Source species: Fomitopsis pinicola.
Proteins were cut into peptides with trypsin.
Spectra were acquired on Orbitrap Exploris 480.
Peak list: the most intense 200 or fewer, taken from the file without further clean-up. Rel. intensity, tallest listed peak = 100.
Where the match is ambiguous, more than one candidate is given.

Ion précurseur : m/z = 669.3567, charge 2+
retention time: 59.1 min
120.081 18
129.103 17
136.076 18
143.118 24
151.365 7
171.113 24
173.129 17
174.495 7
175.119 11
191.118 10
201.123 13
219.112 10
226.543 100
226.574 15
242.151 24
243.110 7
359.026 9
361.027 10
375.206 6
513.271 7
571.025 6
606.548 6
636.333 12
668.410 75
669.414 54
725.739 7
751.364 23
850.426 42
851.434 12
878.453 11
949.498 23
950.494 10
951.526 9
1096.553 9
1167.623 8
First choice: GIAFVVDSSTVSR
Assignment confidence: confident, 99%
Other possibilities: none in contention
Precursor mass error: +0.1 ppm | Intensity explained: 44% | Backbone bonds with an ion: 7 of 12 | Observed mass: 1336.699 Da
Fragment matches: 120.081 [imm(F)], 143.118 [a2], 171.113 [b2], 173.129 [int(TV-CO)], 175.119 [y1], 191.118 [int(AF-CO)], 201.123 [int(TV)], 219.112 [int(AF)], 242.151 [b3], 636.333 [y6], 751.364 [y7], 850.426 [y8], 851.434 [y8 13C], 949.498 [y9], 950.494 [y9 13C], 1096.553 [y10], 1167.623 [y11]